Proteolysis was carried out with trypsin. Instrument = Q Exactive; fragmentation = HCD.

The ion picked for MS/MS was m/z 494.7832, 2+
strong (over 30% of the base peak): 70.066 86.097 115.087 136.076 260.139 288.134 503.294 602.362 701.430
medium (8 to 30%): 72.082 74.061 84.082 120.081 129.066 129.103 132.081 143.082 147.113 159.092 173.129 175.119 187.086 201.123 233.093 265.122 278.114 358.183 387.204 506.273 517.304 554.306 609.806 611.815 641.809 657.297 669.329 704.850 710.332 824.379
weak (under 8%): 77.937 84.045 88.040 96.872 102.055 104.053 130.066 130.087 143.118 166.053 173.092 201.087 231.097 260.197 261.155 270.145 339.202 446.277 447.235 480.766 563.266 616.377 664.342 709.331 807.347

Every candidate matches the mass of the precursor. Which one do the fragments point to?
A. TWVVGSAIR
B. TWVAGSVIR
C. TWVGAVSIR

Which one? A, TWVVGSAIR. Matches among the b and y ions: 7 for A, 5 for B and 5 for C.

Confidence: 99%
Fragment annotation:
701.430,y7
288.134,b2
260.139,a2
602.362,y6
86.097,imm(L/I)
503.294,y5
72.082,imm(V)
175.119,y1
159.092,imm(W)
74.061,a1
387.204,b3
446.277,y4